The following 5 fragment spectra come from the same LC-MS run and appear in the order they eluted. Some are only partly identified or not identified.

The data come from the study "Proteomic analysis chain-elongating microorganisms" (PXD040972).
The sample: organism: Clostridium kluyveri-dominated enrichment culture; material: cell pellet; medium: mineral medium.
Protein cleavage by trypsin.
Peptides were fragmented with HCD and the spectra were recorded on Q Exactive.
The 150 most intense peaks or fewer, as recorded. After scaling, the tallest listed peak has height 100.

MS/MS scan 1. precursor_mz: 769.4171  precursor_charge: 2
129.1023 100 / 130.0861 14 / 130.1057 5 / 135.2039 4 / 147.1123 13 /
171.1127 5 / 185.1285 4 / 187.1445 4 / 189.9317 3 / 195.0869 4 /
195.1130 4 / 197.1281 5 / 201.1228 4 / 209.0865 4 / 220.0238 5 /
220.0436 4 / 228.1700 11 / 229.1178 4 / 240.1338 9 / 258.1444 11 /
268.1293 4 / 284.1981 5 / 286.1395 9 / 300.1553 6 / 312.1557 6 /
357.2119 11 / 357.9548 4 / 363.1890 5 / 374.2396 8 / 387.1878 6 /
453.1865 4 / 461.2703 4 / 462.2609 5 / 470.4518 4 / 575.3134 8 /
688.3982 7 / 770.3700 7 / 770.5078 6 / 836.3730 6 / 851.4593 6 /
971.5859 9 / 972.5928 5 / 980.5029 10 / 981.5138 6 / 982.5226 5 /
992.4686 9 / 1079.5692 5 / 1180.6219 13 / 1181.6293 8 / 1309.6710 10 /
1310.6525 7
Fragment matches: 129.10 is y1-H2O, 130.09 is y1-NH3, 130.11 is y1-H2O 13C, 147.11 is y1, 228.17 is b2, 357.21 is b3, 374.24 is y3, 461.27 is y4, 575.31 is y5, 688.40 is y6, 851.46 is y7, 980.50 is y8, 981.51 is y8 13C, 982.52 is y8 13C2, 1079.57 is y9, 1180.62 is y10, 1181.63 is y10 13C, 1309.67 is y11
Top candidate: VKETVEYINSNIK via the M+1 peak [0.99]

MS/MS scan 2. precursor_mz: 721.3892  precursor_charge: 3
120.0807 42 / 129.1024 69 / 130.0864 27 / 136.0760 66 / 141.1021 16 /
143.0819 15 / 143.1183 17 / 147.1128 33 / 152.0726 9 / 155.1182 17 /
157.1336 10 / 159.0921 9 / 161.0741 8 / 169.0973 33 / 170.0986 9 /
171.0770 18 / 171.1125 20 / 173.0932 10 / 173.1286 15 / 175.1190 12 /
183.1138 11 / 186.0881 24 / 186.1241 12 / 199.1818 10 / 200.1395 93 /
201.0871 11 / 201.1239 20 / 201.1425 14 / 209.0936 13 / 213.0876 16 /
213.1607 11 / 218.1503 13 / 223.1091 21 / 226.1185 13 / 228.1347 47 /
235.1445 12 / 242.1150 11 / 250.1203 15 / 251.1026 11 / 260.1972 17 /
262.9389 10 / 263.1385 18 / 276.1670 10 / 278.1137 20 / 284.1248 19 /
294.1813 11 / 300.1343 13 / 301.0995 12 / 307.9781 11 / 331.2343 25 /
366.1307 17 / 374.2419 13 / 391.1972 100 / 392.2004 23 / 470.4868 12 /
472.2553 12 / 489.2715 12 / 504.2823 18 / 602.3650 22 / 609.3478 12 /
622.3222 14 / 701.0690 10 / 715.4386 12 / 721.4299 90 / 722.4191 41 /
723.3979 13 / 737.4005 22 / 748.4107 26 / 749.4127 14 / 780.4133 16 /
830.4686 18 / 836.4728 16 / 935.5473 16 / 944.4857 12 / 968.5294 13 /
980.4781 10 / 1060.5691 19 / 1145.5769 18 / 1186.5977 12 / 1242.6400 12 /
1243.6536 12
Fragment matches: 129.10 is y1-H2O, 130.09 is y1-NH3, 136.08 is Imm-Y, 147.11 is y1, 200.14 is a2, 201.14 is a2 13C, 228.13 is b2, 260.20 is y2, 374.24 is y3, 391.20 is b3, 392.20 is b3 13C, 472.26 is b4-H2O, 489.27 is y4, 723.40 is y13++, 780.41 is y15++, 1060.57 is y9
Top candidate: NIYVIGGNASISQSIRN(deam)NLK [0.55] or NIYVIGGNASISQSIRNN(deam)LK [0.25]
The peaks do not settle the modification site.

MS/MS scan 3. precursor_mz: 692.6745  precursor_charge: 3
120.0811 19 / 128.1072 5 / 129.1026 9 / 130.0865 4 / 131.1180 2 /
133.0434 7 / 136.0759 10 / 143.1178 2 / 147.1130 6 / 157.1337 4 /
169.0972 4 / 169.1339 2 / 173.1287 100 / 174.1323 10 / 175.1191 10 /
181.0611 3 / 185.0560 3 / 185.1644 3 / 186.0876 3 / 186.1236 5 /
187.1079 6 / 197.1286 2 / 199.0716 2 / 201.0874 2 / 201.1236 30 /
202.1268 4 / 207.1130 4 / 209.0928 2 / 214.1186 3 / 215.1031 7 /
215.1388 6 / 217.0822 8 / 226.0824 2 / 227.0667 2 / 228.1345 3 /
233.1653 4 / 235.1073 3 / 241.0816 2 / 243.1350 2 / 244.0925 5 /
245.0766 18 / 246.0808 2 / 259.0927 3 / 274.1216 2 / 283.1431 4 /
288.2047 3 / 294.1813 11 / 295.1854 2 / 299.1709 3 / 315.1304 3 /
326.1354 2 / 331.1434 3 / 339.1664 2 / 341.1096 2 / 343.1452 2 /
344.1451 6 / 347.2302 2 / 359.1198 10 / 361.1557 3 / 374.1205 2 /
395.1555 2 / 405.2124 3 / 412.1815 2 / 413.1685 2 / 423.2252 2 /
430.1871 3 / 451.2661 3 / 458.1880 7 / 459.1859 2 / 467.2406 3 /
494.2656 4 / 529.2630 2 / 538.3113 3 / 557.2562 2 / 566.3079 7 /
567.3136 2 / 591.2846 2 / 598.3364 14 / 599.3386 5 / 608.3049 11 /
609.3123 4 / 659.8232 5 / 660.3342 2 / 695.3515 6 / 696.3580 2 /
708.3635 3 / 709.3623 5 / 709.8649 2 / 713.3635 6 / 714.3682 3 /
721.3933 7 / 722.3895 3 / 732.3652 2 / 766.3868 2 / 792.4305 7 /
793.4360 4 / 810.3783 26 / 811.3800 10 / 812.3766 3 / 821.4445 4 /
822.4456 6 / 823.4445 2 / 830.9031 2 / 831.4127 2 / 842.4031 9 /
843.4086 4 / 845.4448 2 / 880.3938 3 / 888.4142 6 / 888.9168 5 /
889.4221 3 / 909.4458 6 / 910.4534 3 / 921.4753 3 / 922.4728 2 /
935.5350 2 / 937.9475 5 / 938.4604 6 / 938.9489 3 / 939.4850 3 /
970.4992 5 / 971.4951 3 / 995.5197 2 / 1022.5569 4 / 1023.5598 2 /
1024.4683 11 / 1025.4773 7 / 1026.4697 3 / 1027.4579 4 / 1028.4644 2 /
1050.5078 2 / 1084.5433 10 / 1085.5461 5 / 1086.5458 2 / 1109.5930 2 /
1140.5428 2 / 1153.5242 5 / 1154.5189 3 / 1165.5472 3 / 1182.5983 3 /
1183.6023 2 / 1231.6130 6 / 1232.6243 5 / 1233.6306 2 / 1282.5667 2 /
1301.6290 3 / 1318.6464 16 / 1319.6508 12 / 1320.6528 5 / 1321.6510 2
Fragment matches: 120.08 is Imm-F, 136.08 is Imm-Y, 169.10 is VS-H2O internal, 173.13 is a2, 174.13 is a2 13C, 175.12 is y1, 186.12 is NV-CO internal, 187.11 is VS internal, 201.12 is b2, 202.13 is b2 13C, 207.11 is SF-CO internal, 214.12 is NV internal, 215.10 is VD internal, 217.08 is DE-CO internal, 226.08 is EN-H2O internal, 227.07 is DE-H2O internal, 235.11 is SF internal, 244.09 is EN internal, 245.08 is DE internal, 246.08 is DE internal 13C, 288.20 is y2, 326.14 is VDE-H2O internal, 341.11 is DEN-H2O internal, 344.15 is VDE internal, 359.12 is DEN internal, 451.27 is y3, 458.19 is VDEN internal, 598.34 is y4, 599.34 is y4 13C, 608.30 is b11-H2O++, 659.82 is y10++, 695.35 is y5-H2O, 696.36 is y5-H2O 13C, 709.36 is y11++, 709.86 is y11++ 13C, 713.36 is y5, 714.37 is y5 13C, 766.39 is y12++, 830.90 is y13++, 842.40 is y6, 843.41 is y6 13C, 888.41 is y14++, 888.92 is y14++ 13C, 889.42 is y14++ 13C2, 937.95 is y15++, 970.50 is y7, 971.50 is y7 13C, 1084.54 is y8, 1085.55 is y8 13C, 1086.55 is y8 13C2, 1231.61 is y9, 1232.62 is y9 13C, 1233.63 is y9 13C2, 1301.63 is y10-NH3, 1318.65 is y10, 1319.65 is y10 13C, 1320.65 is y10 13C2, 1321.65 is y10 13C3
Top candidate: SLVDENVSFNKEDFYIR via the M+1 peak [0.99]

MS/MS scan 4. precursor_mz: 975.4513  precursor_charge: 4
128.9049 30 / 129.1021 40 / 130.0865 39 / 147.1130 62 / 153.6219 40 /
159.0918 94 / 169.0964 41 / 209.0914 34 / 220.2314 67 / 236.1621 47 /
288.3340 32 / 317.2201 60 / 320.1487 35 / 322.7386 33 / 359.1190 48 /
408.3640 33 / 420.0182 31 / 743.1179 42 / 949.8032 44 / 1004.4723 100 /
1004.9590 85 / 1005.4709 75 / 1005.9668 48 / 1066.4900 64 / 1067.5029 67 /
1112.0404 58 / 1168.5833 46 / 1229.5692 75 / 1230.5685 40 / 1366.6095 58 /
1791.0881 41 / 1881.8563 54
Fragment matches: 129.10 is y1-H2O, 130.09 is y1-NH3, 147.11 is y1, 159.09 is Imm-W, 317.22 is y3, 359.12 is EDN internal, 1004.47 is y18++, 1066.49 is y9, 1229.57 is y10, 1230.57 is y10 13C, 1366.61 is y11
Top candidate: DGSWDDGKLVEDNMLTISEGSPALHYGQQC(cam)FEGLK via the M+2 peak [0.55]

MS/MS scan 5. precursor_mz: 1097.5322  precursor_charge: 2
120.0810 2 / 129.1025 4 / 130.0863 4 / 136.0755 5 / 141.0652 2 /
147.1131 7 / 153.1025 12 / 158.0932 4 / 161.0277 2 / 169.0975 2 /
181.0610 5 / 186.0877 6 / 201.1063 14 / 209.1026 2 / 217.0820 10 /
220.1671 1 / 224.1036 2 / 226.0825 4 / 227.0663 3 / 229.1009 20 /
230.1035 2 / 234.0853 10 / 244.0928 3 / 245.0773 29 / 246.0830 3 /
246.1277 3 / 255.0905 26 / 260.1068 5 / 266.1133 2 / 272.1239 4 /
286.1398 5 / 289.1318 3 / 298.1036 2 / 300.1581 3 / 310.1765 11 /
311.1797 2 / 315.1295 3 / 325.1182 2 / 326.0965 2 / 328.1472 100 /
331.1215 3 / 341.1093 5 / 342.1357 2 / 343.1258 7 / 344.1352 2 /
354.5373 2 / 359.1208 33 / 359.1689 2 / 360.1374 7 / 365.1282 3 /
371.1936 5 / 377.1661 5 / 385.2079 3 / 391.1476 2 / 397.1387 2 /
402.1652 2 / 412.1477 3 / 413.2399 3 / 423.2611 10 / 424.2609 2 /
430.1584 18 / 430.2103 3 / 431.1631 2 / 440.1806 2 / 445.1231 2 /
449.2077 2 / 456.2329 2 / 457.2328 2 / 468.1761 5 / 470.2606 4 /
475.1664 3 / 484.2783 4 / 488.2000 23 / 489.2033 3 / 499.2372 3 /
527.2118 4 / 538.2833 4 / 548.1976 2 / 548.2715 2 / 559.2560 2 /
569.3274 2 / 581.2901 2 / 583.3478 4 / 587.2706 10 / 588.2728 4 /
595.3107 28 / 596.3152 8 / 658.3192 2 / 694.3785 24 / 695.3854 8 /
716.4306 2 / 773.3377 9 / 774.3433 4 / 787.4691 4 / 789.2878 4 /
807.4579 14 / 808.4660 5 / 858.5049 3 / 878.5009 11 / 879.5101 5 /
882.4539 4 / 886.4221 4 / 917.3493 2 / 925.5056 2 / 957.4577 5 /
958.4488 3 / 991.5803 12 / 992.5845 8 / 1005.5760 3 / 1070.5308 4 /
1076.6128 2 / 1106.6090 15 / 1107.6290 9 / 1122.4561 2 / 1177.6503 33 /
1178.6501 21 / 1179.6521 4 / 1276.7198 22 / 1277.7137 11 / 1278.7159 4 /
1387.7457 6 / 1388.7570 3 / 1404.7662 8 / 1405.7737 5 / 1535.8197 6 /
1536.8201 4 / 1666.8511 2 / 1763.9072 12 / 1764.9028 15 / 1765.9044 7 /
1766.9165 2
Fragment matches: 129.10 is y1-H2O, 130.09 is y1-NH3, 136.08 is Imm-Y, 147.11 is y1, 158.09 is NA-CO internal, 169.10 is AP internal, 186.09 is NA internal, 201.11 is PM-CO internal, 217.08 is a2, 226.08 is EN-H2O internal, 227.07 is b2-H2O, 229.10 is PM internal, 230.10 is PM internal 13C, 244.09 is EN internal, 245.08 is b2, 246.08 is b2 13C, 260.11 is MQ internal, 272.12 is VGD internal, 286.14 is VAD internal, 300.16 is ADL internal, 310.18 is y2, 311.18 is y2 13C, 315.13 is ENA internal, 331.12 is a3, 341.11 is b3-H2O, 359.12 is b3, 371.19 is ADLA internal, 385.21 is IVGD internal, 391.15 is MMQ internal, 402.17 is a4, 412.15 is b4-H2O, 413.24 is DLAI internal, 423.26 is y3, 424.26 is y3 13C, 430.16 is b4, 430.21 is MQVA internal, 431.16 is b4 13C, 488.20 is PMMQ internal, 489.20 is PMMQ internal 13C, 527.21 is b5, 538.28 is y4, 587.27 is PMMQV internal, 588.27 is PMMQV internal 13C, 595.31 is y5, 596.32 is y5 13C, 694.38 is y6, 695.39 is y6 13C, 789.29 is b7, 807.46 is y7, 808.47 is y7 13C, 878.50 is y8, 879.51 is y8 13C, 882.45 is y16++, 917.35 is b8, 991.58 is y9, 992.58 is y9 13C, 1106.61 is y10, 1177.65 is y11, 1178.65 is y11 13C, 1179.65 is y11 13C2, 1276.72 is y12, 1277.71 is y12 13C, 1278.72 is y12 13C2, 1387.75 is y13-NH3, 1388.76 is y13-NH3 13C, 1404.77 is y13, 1405.77 is y13 13C, 1535.82 is y14, 1536.82 is y14 13C, 1666.85 is y15, 1763.91 is y16, 1764.90 is y16 13C, 1765.90 is y16 13C2, 1766.92 is y16 13C3
Top candidate: DENAPMMQVADLAIVGDLYK via the M+1 peak [0.99]